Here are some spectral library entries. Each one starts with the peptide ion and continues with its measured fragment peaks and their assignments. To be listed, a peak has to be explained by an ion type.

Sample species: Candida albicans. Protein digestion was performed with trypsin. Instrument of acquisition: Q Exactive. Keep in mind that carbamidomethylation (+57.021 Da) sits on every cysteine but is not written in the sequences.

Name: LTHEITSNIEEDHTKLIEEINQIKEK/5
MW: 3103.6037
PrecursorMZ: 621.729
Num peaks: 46
215.1393 9 b2
230.1500 19 internal TK
243.1351 5 internal EI
258.1450 10 y2-H2O
267.1100 5 internal HE
276.1551 9 y2
334.1919 5 b3-H2O
352.1966 7 b3
404.2510 13 y3
453.2478 8 a4
463.2331 4 b4-H2O
481.2413 29 b4
501.2852 4 y8++
517.3348 8 y4
556.7996 3 y9-H2O++
565.8099 4 y9++
566.3304 12 a5
594.3245 18 b5
628.3745 3 y5-NH3
645.3967 5 y5
677.3683 6 b6-H2O
695.3734 19 b6
699.3689 8 y17+++
742.4109 4 y6-NH3
759.4367 37 y6
764.3994 8 b7-H2O
782.4073 6 b7
861.9919 4 y14++
872.5206 12 y7
878.4423 9 b8-H2O
879.4294 9 b8-NH3
896.4484 31 b8
1001.5705 9 y8
1112.5800 4 y9-H2O
1130.6033 22 y9
1243.7072 4 y10
1356.7704 3 y11
1585.9220 7 y13
1838.0142 12 y15
1949.0303 31 y16-H2O
1967.0657 45 y16
2078.0742 100 y17-H2O
2096.0999 83 y17
2209.1609 30 y18
2393.2253 10 y20-NH3
2410.2336 12 y20
Reliability: almost certain